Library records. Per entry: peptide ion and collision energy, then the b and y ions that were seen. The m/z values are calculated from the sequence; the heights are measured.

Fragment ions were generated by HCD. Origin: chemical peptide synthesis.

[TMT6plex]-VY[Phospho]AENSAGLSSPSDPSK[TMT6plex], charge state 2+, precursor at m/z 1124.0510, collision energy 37
<peaks>
329.239  13% (b1)
376.276  14% (y1)
463.308  4% (y2)
560.361  100% (y3)
572.268  9% (b2)
643.305  6% (b3)
675.387  4% (y4)
772.348  8% (b4)
859.472  15% (y6)
886.391  9% (b5)
946.504  5% (y7)
973.423  4% (b6)
1033.536  6% (y8)
1044.460  3% (b7)
1101.482  7% (b8)
1203.642  4% (y10)
1214.566  5% (b9)
1274.679  2% (y11)
1301.598  1% (b10)
1361.711  2% (y12)
1687.741  5% (b14)
</peaks>

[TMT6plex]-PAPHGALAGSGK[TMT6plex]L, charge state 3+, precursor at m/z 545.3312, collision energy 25
<peaks>
132.102  7% (y1)
316.690  10% (b4(2+))
345.200  30% (b5(2+))
380.719  84% (b6(2+))
398.260  4% (b2)
437.261  100% (b7(2+))
472.779  89% (b8(2+))
489.360  6% (y2)
501.290  45% (b9(2+))
546.381  18% (y3)
573.317  5% (b11(2+))
632.372  8% (b4)
633.413  15% (y4)
690.435  67% (y5)
761.472  46% (y6)
874.556  15% (y7)
1002.615  4% (y9)
</peaks>

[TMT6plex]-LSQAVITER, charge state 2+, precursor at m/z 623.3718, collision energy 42
<peaks>
175.119  100% (y1)
304.162  9% (y2)
343.254  27% (b1)
405.209  7% (y3)
430.286  12% (b2)
518.293  5% (y4)
558.345  23% (b3)
617.362  3% (y5)
629.382  48% (b4)
688.399  5% (y6)
728.450  28% (b5)
816.457  3% (y7)
841.534  6% (b6)
903.489  14% (y8)
942.582  2% (b7)
</peaks>

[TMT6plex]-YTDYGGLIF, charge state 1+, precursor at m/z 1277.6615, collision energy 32
<peaks>
393.234  21% (b1)
494.281  11% (b2)
609.308  100% (b3)
772.371  27% (b4)
829.393  26% (b5)
885.435  2% (y8)
886.414  75% (b6)
999.498  87% (b7)
1112.583  40% (b8)
</peaks>

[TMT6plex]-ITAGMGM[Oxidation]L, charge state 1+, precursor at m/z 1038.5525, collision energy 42
<peaks>
132.102  4% (y1)
343.254  100% (b1)
444.302  79% (b2)
515.339  39% (b3)
572.361  68% (b4)
703.401  16% (b5)
760.422  14% (b6)
</peaks>

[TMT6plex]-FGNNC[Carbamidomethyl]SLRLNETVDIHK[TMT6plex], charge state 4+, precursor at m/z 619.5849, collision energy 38
<peaks>
257.171  83% (y2(2+))
313.713  8% (y3(2+))
371.226  2% (y4(2+))
376.276  100% (y1)
377.239  8% (b1)
434.260  6% (b2)
513.335  52% (y2)
548.303  12% (b3)
589.801  8% (b8(2+))
626.419  8% (y3)
646.343  3% (b9(2+))
662.346  10% (b4)
681.360  2% (y15(3+))
703.364  14% (b10(2+))
741.446  12% (y4)
767.885  24% (b11(2+))
818.409  15% (b12(2+))
822.377  4% (b5)
840.514  2% (y5)
867.943  5% (b13(2+))
909.409  6% (b6)
925.457  47% (b14(2+))
1022.493  5% (b7)
</peaks>

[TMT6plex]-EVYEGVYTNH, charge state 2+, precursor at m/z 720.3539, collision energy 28
<peaks>
156.077  67% (y1)
270.120  27% (y2)
359.213  10% (b1)
371.167  18% (y3)
458.281  13% (b2)
534.231  16% (y4)
621.345  13% (b3)
633.299  1% (y5)
690.321  8% (y6)
750.387  28% (b4)
807.409  52% (b5)
819.363  2% (y7)
906.477  100% (b6)
982.427  4% (y8)
1069.540  53% (b7)
1081.495  2% (y9)
1170.588  38% (b8)
1284.631  52% (b9)
</peaks>

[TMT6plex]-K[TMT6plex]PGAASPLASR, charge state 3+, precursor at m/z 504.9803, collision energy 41
<peaks>
175.119  64% (y1)
262.151  6% (y2)
272.166  5% (y5(2+))
294.218  23% (b1(2+))
333.188  7% (y3)
342.744  2% (b2(2+))
371.255  14% (b3(2+))
406.773  19% (b4(2+))
442.292  28% (b5(2+))
446.272  5% (y4)
485.808  72% (b6(2+))
534.334  5% (b7(2+))
543.325  24% (y5)
587.428  15% (b1)
590.876  18% (b8(2+))
626.395  5% (b9(2+))
630.357  12% (y6)
701.394  11% (y7)
772.431  7% (y8)
829.453  17% (y9)
926.505  100% (y10)
970.609  7% (b6)
</peaks>

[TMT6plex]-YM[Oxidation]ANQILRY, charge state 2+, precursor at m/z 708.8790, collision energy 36
<peaks>
182.081  11% (y1)
338.182  27% (y2)
393.234  100% (b1)
451.266  24% (y3)
540.269  35% (b2)
564.350  32% (y4)
611.306  19% (b3)
692.409  24% (y5)
725.349  38% (b4)
806.452  38% (y6)
853.408  97% (b5)
877.489  100% (y7)
966.492  38% (b6)
1024.524  16% (y8)
1079.576  16% (b7)
</peaks>